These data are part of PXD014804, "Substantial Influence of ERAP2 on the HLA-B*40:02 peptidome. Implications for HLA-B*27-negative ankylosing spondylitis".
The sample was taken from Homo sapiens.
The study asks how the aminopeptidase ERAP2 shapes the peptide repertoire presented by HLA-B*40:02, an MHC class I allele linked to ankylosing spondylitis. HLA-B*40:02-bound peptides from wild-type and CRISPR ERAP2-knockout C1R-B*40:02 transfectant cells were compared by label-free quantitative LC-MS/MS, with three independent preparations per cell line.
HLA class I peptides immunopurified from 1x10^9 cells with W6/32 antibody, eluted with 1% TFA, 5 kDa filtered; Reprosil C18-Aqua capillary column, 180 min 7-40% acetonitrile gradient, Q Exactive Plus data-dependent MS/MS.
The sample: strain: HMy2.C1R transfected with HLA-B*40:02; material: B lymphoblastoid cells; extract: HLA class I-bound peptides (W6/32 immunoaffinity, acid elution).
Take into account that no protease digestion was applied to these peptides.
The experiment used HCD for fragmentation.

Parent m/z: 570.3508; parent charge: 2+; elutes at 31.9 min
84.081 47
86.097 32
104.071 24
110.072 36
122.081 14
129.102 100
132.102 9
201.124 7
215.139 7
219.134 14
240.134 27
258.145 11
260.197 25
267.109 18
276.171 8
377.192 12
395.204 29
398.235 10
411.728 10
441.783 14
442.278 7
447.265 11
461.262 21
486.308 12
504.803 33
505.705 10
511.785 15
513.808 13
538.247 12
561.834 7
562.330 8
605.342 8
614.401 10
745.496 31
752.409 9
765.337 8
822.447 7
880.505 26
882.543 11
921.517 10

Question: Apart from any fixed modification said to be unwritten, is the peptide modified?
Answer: No.

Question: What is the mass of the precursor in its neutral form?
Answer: M = (m/z − 1.00728) × 2 = 1138.687 Da.

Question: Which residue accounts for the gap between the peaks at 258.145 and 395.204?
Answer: They sit 137.059 apart, and that matches histidine (H) (residue mass 137.059).

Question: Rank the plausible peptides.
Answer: KEHPLFKKL
Confidence in the match: 99%

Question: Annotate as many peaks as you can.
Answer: y(1) 132.102; y(2) 260.197; y(6) 745.496; y(7)^2 441.783; b(2) 258.145; b(3) 395.204; b(5) 605.342; b(6) 752.409; b(7) 880.505; b(8)^2 504.803; b(2)-H2O 240.134; b(3)-H2O 377.192; parent-NH3^2 561.834; internal EH 267.109; internal FK 276.171; internal PLFK 486.308; internal PLFKK 614.401; immonium K-NH3 84.081; immonium L/I 86.097; immonium H 110.072

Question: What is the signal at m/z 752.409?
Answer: The peak at m/z 752.409 is b(6): the first 6 residues (KEHPLF), charge 1+.

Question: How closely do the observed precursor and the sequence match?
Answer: The calculated m/z is 570.3504, so the error is +0.7 ppm.

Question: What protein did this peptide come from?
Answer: G protein-coupled receptor kinase 6 (GRK6, P43250), residues 443 to 451.